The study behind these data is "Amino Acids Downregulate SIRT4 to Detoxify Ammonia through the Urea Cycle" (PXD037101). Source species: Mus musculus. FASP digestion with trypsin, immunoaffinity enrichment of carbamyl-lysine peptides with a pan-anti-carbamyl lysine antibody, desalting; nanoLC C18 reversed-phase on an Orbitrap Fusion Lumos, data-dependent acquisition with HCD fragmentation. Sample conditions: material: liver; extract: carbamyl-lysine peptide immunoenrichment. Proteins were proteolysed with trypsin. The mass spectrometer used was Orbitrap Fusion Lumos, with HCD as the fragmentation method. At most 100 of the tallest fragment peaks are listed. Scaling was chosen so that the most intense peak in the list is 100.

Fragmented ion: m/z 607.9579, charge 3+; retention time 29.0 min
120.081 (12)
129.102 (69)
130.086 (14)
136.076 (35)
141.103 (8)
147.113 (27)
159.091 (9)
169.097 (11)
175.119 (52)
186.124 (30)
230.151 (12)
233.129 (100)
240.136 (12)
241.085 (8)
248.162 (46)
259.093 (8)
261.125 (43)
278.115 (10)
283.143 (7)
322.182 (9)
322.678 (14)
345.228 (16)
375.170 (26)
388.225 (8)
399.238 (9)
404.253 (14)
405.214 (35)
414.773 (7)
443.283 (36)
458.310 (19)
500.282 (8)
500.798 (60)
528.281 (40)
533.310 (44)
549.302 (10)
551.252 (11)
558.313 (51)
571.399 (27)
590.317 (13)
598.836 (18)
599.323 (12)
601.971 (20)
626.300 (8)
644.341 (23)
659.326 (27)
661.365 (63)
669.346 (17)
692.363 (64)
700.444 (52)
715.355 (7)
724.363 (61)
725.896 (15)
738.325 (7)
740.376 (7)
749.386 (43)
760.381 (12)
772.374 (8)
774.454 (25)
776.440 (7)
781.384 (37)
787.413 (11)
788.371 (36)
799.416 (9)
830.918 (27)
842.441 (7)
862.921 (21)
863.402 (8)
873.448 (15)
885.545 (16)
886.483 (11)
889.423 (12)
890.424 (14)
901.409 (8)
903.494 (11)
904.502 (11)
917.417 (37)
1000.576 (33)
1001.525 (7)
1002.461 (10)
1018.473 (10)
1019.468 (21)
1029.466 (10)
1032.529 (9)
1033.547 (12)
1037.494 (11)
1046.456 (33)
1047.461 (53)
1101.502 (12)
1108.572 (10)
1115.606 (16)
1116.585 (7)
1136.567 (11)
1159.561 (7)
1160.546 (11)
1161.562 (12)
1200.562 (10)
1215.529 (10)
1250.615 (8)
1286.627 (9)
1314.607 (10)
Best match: PYNPSM(ox)SRPDAWGVTK
Confidence in the match: moderate, 75%
Competing matches: PYNP(ox)SMSRPDAWGVTK, very weak, 20%
Protein: Betaine--homocysteine S-methyltransferase 1 (Bhmt, O35490)
Position in protein: 362-377
Peak labels for the leading candidate: 147.113 (y1); 248.162 (y2); 404.253 (y4); 661.365 (y6); 873.448 (y8); 1116.585 (y10); 724.363 (y13^2); 781.384 (y14^2); 862.921 (y15^2); 261.125 (b2); 375.170 (b3); 1046.456 (b9); 738.325 (b13^2); 129.102 (y1-H2O); 130.086 (y1-NH3); 230.151 (y2-H2O); 644.341 (y6-NH3); 322.182 (y6-H2O^2); 322.678 (y6-NH3^2); 692.363 (y13-CH4SO^2); 715.355 (y13-H2O^2); 772.374 (y14-H2O^2); 830.918 (y15-CH4SO^2); 1029.466 (b9-NH3); 1215.529 (b11-NH3); 233.129 (a2); 626.300 (PDAWGV internal); 136.076 (immonium Y); 159.091 (immonium W)